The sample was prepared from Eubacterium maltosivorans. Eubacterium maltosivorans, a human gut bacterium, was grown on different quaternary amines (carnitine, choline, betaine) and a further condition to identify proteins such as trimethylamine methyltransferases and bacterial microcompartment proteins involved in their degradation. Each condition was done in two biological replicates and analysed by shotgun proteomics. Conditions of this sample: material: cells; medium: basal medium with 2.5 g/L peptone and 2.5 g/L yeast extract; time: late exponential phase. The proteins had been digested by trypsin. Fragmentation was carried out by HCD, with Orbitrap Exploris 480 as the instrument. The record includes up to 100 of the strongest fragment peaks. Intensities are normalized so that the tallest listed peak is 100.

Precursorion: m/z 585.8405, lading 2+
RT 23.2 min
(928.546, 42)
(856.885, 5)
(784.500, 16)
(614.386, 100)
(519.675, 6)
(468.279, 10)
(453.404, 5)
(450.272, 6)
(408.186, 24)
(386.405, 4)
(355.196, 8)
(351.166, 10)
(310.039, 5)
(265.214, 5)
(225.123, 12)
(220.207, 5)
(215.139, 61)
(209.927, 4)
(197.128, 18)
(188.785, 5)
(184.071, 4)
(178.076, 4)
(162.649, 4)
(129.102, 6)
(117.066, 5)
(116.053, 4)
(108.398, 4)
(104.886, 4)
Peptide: EIGSGIPGTVLK - 90%
Formula: C52H91N13O17
Calculated monoisotopic mass: 1169.6656 Da
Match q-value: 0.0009
Protein: Pyruvate carboxylase (CPZ25_016565, A0A4V1GMD1)
Location: 1075-1086
Order taken from the database: E1-I2, G3-S4, G5-I6, P7-K12
Annotation:
129.102 y1-H2O+
215.139 a2+
225.123 b2-H2O+
355.196 int(SGIP)
468.279 int(PGTVL)
614.386 y6+
784.500 y8+
928.546 y10+